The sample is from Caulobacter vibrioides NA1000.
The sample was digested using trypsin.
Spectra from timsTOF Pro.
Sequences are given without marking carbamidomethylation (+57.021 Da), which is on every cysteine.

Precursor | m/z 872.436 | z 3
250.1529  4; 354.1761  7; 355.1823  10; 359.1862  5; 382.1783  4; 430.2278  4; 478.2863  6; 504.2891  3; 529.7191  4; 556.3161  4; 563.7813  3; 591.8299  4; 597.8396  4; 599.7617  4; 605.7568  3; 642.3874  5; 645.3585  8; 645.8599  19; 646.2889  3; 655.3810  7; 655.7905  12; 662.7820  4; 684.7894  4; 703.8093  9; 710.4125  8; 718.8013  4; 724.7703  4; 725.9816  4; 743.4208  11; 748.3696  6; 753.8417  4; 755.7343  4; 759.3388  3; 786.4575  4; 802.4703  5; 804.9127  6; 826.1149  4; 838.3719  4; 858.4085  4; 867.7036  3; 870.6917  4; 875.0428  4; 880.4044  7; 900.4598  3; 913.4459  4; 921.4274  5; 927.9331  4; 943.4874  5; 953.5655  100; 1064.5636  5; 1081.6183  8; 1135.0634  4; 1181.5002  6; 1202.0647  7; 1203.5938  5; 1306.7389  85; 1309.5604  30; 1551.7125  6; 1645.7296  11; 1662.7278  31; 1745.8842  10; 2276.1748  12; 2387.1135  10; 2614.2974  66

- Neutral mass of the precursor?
  Evaluating 3 × (m/z − 1.00728) gives 2614.286 Da.

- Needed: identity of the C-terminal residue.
  The residue is lysine (K).

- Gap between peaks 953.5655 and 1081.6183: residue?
  For a gap of 128.0528, the match is glutamine (Q), with residue mass 128.0586.

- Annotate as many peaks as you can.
  359.19 y3+ +DPK
430.23 y4+ +A
642.39 y6+ +VL
743.42 y7+ +T
953.57 y9+ +PL
1081.62 y10+ +Q
1306.74 y12+ +PQ
1202.06 y20++
880.40 b7+
1181.50 b9+ +WD
1309.56 b10+ +Q
703.81 b11++ +P
1662.73 b13+ +QQ
645.36 y12-NH3++
646.29 b10-H2O++
759.34 b12-NH3++
1645.73 b13-NH3+
927.93 b15-H2O++
354.18 internal-QPQ

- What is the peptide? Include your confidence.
  VLDWDHNWDQPQQPLTVLADPK
Estimated confidence: 0.99
Alternative assignments: none

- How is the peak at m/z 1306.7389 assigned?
  That peak, m/z 1306.7389, is y12+: the last 12 residues (PQQPLTVLADPK), charge 1+.

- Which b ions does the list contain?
  b7, b9, b10, b11 and b13.

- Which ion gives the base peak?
  You are looking at y9+ at m/z 953.5655, which corresponds to the last 9 residues (PLTVLADPK), charge 1+.

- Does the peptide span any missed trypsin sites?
  It has none.